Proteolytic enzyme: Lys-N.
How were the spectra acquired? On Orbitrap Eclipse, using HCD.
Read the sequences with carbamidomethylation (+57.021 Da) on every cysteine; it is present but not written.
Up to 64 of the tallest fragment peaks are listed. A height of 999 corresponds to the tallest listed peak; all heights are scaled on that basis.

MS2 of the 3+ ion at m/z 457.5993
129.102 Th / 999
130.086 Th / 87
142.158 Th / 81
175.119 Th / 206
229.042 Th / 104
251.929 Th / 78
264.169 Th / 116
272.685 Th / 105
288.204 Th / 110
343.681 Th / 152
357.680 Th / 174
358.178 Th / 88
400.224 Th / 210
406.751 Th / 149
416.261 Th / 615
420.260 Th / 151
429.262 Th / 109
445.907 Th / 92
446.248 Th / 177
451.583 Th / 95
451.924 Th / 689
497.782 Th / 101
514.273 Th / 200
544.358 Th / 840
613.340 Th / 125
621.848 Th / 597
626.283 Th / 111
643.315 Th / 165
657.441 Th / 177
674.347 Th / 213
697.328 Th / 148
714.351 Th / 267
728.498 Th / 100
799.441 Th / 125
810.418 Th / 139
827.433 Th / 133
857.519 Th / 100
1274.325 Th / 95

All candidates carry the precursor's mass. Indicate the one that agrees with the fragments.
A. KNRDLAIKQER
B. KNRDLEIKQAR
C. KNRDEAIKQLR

Candidate C: KNRDEAIKQLR. Compare the matched b and y ions: 5 for A, 5 for B and 14 for C.

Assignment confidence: high, 99%
Identified fragments: 175.119: y1 | 264.169: y4-NH3++ | 272.685: y4++ | 288.204: y2 | 357.680: b6++ | 416.261: y3 | 420.260: y7-H2O++ | 429.262: y7++ | 451.924: parent-NH3+++ | 514.273: b4 | 544.358: y4 | 613.340: y10-NH3++ | 621.848: y10++ | 626.283: b5-NH3 | 643.315: b5 | 657.441: y5 | 697.328: b6-NH3 | 714.351: b6 | 799.441: a7 | 810.418: b7-NH3 | 827.433: b7 | 857.519: y7